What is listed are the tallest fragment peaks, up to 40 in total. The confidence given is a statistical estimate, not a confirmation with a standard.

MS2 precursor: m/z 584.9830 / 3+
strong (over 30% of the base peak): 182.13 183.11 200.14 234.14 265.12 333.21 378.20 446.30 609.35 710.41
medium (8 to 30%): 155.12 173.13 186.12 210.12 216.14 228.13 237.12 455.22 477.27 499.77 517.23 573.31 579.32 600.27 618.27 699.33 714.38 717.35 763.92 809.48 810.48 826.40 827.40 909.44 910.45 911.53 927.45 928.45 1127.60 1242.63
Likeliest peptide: QVVGKDTDTVTYLVSK
Match confidence: 0.90
Next best: none
Modifications: none
Mass error: -1.9 ppm
Explained intensity: 61%
Backbone bonds with an ion: 7 of 15
Protein: Small ribosomal subunit protein bS1 (rpsA, Q8CWR9)
Location: 75-90
Protein's organism: Streptococcus pneumoniae
Measured neutral mass: 1751.927 Da
Peak identities: 234.14 = y2+, 333.21 = y3+, 446.30 = y4+, 609.35 = y5+, 710.41 = y6+, 809.48 = y7+, 228.13 = b2+, 216.14 = y2-H2O+, 210.12 = b2-H2O+, 826.40 = b8-NH3+, 927.45 = b9-NH3+, 200.14 = a2+, 579.32 = parent-NH3+++, 186.12 = int GK, 237.12 = int TY-CO, 265.12 = int TY, 378.20 = int TYL, 477.27 = int VTYL, 928.45 = b9-NH3+ isotope

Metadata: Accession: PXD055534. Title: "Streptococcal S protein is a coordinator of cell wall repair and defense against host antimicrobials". Source species: Streptococcus pneumoniae D39. Cells grown in C+Y to OD600 0.2, detergent lysis and sonication, GFP-Trap pull-down; on-bead miST digestion (deoxycholate, chloroacetamide, Trypsin/LysC), SCX desalting; LC-MS/MS on Orbitrap Exploris 480. Recorded for this sample: strain: D39; material: cell lysate; medium: C+Y medium; time: exponential phase (OD600 0.2); extract: GFP-Trap pull-down. The proteins were cleaved with trypsin. Data were collected on Orbitrap Exploris 480.